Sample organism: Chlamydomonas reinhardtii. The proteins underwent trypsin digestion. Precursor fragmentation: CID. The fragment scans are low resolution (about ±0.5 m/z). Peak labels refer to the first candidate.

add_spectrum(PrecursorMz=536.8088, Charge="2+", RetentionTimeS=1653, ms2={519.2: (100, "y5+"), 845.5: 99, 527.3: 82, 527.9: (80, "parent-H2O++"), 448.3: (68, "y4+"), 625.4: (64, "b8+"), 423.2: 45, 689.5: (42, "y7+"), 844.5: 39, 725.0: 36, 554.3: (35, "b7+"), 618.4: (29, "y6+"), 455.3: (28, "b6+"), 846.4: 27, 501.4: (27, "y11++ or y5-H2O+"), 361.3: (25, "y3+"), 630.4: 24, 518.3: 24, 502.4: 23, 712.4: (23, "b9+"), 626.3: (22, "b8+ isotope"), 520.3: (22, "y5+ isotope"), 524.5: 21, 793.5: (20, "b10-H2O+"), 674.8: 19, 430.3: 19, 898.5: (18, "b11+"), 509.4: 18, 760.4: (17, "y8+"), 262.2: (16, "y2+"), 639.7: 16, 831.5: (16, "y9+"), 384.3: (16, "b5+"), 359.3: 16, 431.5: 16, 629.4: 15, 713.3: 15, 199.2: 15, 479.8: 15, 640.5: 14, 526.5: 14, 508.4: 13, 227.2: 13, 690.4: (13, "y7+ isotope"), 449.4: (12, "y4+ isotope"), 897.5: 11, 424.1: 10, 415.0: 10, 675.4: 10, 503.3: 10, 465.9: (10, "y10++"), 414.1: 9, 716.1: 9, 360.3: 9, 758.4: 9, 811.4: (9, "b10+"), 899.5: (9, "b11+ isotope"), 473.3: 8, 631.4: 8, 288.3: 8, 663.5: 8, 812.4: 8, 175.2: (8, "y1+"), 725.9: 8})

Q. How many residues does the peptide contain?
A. A total of 12 residues.

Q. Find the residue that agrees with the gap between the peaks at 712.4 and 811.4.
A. With a residue mass of 99.1, valine (V) matches the gap of 99.0.

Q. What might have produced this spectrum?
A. AAVAAAVASVSR, probability 99%

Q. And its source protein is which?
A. Uncharacterized protein (CHLRE_08g358546v5, A0A2K3DG82), residues 124 to 135.

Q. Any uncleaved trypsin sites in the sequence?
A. No missed cleavages.